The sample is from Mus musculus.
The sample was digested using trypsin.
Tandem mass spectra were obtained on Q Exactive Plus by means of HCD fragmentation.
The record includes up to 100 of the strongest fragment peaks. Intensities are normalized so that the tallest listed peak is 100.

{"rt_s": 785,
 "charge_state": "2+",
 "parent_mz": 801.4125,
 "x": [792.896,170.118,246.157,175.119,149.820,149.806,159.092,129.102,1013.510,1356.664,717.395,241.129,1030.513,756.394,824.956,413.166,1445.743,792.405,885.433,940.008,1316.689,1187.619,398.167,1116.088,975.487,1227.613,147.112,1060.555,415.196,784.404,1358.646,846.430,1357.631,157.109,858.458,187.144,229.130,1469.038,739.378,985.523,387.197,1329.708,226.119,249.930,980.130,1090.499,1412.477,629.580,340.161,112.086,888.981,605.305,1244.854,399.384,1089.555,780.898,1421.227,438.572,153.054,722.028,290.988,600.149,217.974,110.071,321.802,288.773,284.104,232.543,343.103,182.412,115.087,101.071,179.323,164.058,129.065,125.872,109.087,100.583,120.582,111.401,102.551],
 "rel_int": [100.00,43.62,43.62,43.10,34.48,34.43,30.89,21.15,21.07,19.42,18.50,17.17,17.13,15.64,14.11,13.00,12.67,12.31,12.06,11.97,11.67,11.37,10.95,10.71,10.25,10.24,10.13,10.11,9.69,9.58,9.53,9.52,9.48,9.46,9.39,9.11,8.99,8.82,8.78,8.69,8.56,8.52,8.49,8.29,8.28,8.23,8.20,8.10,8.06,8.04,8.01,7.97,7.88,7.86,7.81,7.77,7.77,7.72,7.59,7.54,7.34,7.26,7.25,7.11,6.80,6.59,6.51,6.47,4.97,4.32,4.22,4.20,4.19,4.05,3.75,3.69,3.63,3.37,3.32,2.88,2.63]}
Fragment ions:
ion	m/z
y1	175.119
y2	246.157
y6	717.395
y7	846.430
y8	975.487
y10	1187.619
y11	1316.689
b3	415.196
b6	756.394
b7	885.433
b10	1227.613
b11	1356.664
y1-H2O	157.109
y2-NH3	229.130
b3-NH3	398.167
b10-H2O 2+	605.305
a3	387.197
precursor-H2O 2+	792.405
precursor-NH3 2+	792.896
R-NH3 immonium	112.086
Leading candidate: REEVLEEGAK[hydroxyisobutyryl]EAR
Confidence in the match: 0.90
Theoretical neutral mass: 1600.8057 Da | Precursor error: +3.0 ppm | Explained intensity: 38% | Organism: Mus musculus | Neutral mass: 1600.810 Da